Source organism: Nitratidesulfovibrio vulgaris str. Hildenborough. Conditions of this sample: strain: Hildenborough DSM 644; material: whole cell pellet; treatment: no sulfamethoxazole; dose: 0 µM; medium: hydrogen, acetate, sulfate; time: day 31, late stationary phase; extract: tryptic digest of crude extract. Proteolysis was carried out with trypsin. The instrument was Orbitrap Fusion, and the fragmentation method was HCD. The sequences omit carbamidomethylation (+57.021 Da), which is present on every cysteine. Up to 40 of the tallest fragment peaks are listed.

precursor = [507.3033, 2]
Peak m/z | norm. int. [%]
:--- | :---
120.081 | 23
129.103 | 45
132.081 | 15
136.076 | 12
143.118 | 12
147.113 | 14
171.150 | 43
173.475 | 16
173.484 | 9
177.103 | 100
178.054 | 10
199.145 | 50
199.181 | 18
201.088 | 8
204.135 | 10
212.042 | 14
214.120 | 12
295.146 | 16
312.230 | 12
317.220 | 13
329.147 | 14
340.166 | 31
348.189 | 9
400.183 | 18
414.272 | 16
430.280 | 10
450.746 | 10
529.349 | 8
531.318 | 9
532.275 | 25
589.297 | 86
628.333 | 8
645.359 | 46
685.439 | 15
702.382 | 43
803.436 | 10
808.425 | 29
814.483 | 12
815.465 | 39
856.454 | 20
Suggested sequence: VVIIGPSGSGK
Match confidence: 99%
Alternatives: none
Theoretical neutral mass: 1012.5917 Da
Matched intensity: 43%
Bonds covered: 7 of 10
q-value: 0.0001
Matched peaks: 129.103 (y1-H2O) | 147.113 (y1) | 171.150 (a2) | 199.145 (b2) | 204.135 (y2) | 312.230 (b3) | 329.147 (int(PSGS)) | 348.189 (y4) | 532.275 (y6) | 589.297 (y7) | 702.382 (y8) | 815.465 (y9)
Probable co-eluting peptide: AEEGVVALAR, charge 2, m/z 507.78; its peaks: 201.088 (b2) | 430.280 (y4) | 529.349 (y5) | 685.439 (y7) | 814.483 (y8)